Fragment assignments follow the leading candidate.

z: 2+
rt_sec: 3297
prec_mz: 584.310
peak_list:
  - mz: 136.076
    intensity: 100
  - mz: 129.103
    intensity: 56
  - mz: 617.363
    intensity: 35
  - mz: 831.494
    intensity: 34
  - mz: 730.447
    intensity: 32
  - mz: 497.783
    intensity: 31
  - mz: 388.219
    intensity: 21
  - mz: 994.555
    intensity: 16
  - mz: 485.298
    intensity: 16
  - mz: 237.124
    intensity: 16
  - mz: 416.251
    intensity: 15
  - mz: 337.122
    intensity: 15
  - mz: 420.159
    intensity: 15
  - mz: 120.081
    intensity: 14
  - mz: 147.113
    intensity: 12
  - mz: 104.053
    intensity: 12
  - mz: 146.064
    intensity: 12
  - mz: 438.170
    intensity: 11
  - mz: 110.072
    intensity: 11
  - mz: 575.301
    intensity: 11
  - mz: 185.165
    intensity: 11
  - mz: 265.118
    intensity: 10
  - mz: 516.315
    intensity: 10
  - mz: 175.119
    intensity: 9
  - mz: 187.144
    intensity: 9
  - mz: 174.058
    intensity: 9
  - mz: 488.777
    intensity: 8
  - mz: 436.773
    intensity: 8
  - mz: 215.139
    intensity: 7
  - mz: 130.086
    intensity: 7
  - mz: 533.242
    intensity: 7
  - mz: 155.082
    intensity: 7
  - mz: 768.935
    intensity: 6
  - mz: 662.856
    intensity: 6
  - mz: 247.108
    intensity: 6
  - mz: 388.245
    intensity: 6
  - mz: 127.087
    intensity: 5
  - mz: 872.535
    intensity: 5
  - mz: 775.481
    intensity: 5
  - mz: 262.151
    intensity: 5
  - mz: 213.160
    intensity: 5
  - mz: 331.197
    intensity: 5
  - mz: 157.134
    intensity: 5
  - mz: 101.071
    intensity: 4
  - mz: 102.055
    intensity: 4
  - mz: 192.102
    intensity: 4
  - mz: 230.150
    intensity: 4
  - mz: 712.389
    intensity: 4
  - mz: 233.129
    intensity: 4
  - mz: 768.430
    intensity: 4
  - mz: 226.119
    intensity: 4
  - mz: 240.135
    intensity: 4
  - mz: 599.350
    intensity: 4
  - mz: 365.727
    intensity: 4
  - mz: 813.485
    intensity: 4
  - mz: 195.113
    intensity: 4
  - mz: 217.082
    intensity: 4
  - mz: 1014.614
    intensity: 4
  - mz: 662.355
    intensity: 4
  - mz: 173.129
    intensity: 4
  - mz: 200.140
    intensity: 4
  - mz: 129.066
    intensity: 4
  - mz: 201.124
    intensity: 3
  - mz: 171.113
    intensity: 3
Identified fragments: 104.05: imm. M; 127.09: internal GP-28; 129.10: y1-18; 130.09: y1-17; 136.08: imm. Y; 146.06: a1; 147.11: y1; 155.08: internal GP; 174.06: b1; 187.14: internal TI-28; 215.14: internal TI; 230.15: internal TK; 237.12: internal YT-28; 247.11: internal YT-18; 265.12: internal YT; 331.20: y3; 337.12: b2; 365.73: y7^2+; 388.22: y4; 416.25: y8^2+; 420.16: b3-18; 438.17: b3; 488.78: y9-18^2+; 497.78: y9^2+; 516.32: y5; 533.24: b4-18; 575.30: p-18^2+; 599.35: y6-18; 617.36: y6; 730.45: y7; 813.49: y8-18; 831.49: y8; 994.56: y9
Peptide candidates:
1. [+42.0106]-MYTITKGPSK, confident
Formula: C52H86N12O16S; Backbone bonds with an ion: 8 of 9; Protein match: MAPK regulated corepressor interacting protein 2 (MCRIP2, Q9BUT9); Residues: 1-10

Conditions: Source species: Homo sapiens. The protease here was trypsin. For these spectra the fragmentation method was HCD.